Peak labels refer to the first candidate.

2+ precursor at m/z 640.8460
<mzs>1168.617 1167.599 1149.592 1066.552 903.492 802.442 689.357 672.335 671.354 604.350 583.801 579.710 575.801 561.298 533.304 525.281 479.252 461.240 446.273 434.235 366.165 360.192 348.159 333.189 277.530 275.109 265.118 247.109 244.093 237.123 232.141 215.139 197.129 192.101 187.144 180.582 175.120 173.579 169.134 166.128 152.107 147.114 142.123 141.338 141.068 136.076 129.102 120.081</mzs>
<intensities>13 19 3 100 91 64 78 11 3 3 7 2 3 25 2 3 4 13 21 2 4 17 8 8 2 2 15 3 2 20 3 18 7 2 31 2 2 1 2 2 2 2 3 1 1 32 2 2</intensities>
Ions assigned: y1 +R at 175.120 | y2 +G at 232.141 | y3 +T at 333.189 | y4 +I at 446.273 | y5 +D at 561.298 | y6 +Q at 689.357 | y7 +L at 802.442 | y8 +T at 903.492 | y9 +Y at 1066.552 | y10 +T at 1167.599 | b2 +IT at 215.139 | b4 +YT at 479.252 | y6-H2O at 671.354 | y6-NH3 at 672.335 | y10-H2O at 1149.592 | b2-H2O at 197.129 | b3-H2O at 360.192 | b4-H2O at 461.240 | a2 at 187.144 | int(TY-CO) at 237.123 | int(QD) at 244.093 | int(TY-H2O) at 247.109 | int(TY) at 265.118 | int(TYT-H2O) at 348.159 | int(TYT) at 366.165 | Imm-Y at 136.076
Candidate sequences:
#1 ITYTLQDITGR (50%)
#2 ITYTIQDITGR (50%)
I/L variants: identical fragment masses.
Observed mass: 1279.677 Da

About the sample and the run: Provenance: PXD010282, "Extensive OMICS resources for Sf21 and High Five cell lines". Organisms in this study: Spodoptera frugiperda and Trichoplusia ni. Experimental condition: strain: High Five; material: cells; extract: tryptic peptides, high pH reversed-phase prefractionated; method: MaxQuant Andromeda peak list, HCD FTMS. The digest was prepared with trypsin. Peaks come from MaxQuant's processed lists, in which most multiply charged fragments are given as 1+.